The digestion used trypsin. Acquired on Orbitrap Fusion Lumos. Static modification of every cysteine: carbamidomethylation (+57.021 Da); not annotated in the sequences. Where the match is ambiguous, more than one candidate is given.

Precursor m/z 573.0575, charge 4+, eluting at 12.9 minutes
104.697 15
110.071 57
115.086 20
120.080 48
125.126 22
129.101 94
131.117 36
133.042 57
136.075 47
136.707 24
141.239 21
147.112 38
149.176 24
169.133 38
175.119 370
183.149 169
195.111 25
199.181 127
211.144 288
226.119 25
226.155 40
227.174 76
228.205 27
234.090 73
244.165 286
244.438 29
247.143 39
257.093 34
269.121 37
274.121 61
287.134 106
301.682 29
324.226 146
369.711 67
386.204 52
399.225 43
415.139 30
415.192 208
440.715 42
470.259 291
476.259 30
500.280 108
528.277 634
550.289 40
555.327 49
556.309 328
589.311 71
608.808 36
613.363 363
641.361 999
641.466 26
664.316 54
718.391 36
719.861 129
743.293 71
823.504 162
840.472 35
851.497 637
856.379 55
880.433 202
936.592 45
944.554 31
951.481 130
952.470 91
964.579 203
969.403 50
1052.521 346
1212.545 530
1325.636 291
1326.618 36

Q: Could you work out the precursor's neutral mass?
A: Applying (m/z − 1.00728) × 4 yields 2288.201 Da.

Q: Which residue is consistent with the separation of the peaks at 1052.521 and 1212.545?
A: Difference 160.024, in line with cysteine (C) with carbamidomethylation (residue mass 160.031).

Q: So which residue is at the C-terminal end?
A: Lysine, written K.

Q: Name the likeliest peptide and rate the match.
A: REELIPLILCTACLHPEPK
Estimated probability: 0.99

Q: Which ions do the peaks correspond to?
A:
* 147.112 = y1
* 244.165 = y2
* 470.259 = y4
* 880.433 = y7
* 1052.521 = y9
* 1212.545 = y10
* 1325.636 = y11
* 719.861 = y12(2+)
* 550.289 = y14(3+)
* 415.192 = b3
* 528.277 = b4
* 641.361 = b5
* 369.711 = b6(2+)
* 851.497 = b7
* 964.579 = b8
* 129.101 = y1-H2O
* 226.155 = y2-H2O
* 589.311 = y5-H2O
* 269.121 = b2-NH3
* 500.280 = a4
* 613.363 = a5
* 823.504 = a7
* 936.592 = a8
* 183.149 = IP-CO internal
* 199.181 = LI-CO internal
* 211.144 = IP internal
* 227.174 = LI internal
* 274.121 = LC internal
* 324.226 = LIP internal
* 110.071 = immonium H
* 133.042 = immonium C(cam)